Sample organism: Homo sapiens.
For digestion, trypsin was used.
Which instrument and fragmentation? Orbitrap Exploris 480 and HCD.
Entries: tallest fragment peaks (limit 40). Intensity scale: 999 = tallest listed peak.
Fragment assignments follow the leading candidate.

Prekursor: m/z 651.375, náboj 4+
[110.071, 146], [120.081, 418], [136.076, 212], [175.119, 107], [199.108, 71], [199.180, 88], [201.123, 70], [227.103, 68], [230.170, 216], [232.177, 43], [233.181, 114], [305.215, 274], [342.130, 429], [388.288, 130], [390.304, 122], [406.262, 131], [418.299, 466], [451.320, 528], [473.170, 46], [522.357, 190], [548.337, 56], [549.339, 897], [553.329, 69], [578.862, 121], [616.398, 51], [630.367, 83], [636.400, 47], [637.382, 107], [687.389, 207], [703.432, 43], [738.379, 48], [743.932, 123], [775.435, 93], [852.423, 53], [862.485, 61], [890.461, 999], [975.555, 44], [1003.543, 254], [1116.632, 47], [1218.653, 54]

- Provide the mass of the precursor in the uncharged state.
  2601.471 Da. Working: subtract the proton mass 1.00728 from the m/z, then multiply by 4.

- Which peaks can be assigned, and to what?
  b5 (890.461) | b2 (549.339) | y1 (451.320) | b1 (418.299) | int(PED) (342.130) | tag ion (305.215) | b6 (1003.543) | y7++ (687.389) | y2 (522.357) | y8++ (743.932) | a1 (390.304) | y5++ (578.862) | y3 (637.382) | b4 (775.435) | y6++ (630.367) | int(PE-CO) (199.108) | int(PE) (227.103) | int(K(+304.21)D) (548.337) | int(CSK(+304.21)D) (738.379) | b7 (1116.632) | int(MPED) (473.170) | a6 (975.555)

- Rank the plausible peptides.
  1) (+304.21)-IMPEDIIINCSK(+304.21)DAK(+304.21) - 0.99